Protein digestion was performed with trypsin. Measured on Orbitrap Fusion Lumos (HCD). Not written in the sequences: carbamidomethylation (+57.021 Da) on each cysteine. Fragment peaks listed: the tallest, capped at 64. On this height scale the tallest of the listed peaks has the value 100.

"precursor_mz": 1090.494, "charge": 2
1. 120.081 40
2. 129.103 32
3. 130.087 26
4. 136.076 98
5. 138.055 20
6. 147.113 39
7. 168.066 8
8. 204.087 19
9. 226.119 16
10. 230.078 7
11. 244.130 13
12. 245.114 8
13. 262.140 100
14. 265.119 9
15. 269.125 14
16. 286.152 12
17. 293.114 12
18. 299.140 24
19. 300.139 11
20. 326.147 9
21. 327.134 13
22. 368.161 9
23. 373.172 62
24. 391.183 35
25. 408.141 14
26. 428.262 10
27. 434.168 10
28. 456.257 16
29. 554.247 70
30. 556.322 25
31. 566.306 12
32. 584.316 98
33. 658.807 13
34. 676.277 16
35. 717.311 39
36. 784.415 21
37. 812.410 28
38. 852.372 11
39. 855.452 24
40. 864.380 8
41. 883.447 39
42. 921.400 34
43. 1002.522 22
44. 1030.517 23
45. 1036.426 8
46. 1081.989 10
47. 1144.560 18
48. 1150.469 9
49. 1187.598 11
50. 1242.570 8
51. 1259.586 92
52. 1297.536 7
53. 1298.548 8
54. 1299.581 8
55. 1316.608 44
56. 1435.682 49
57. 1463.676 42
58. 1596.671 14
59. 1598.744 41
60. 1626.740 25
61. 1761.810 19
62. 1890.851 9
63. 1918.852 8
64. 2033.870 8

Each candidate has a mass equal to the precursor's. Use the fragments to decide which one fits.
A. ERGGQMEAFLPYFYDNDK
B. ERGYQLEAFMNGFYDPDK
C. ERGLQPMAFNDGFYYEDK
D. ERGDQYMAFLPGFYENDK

It is C, ERGLQPMAFNDGFYYEDK. How many b and y ions match? 5 for A, 6 for B, 25 for C and 5 for D.

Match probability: 0.99
Peak labels: imm F (120.081), y1-H2O (129.103), y1-NH3 (130.087), imm Y (136.076), y1 (147.113), int. QP (226.119), int. ND (230.078), y2-H2O (244.130), y2-NH3 (245.114), y2 (262.140), int. YE-CO (265.119), b2-NH3 (269.125), b2 (286.152), int. YE (293.114), int. YY-CO (299.140), int. PMA (300.139), b3-NH3 (326.147), int. YY (327.134), int. GFY (368.161), y3-H2O (373.172), y3 (391.183), int. YED (408.141), a4 (428.262), int. FNDG (434.168), b4 (456.257), y4 (554.247), a5 (556.322), b5-H2O (566.306), b5 (584.316), b12++ (658.807), y11-NH3++ (676.277), y5 (717.311), a7 (784.415), b7 (812.410), a8 (855.452), y6 (864.380), b8 (883.447), y7 (921.400), a9 (1002.522), b9 (1030.517), y8 (1036.426), precursor-NH3++ (1081.989), b10 (1144.560), y9 (1150.469), b11-NH3 (1242.570), b11 (1259.586), y10 (1297.536), y10 13C (1298.548), b12-NH3 (1299.581), b12 (1316.608), a13 (1435.682), b13 (1463.676), y13 (1596.671), a14 (1598.744), b14 (1626.740), a16 (1890.851), b16 (1918.852), b17 (2033.870)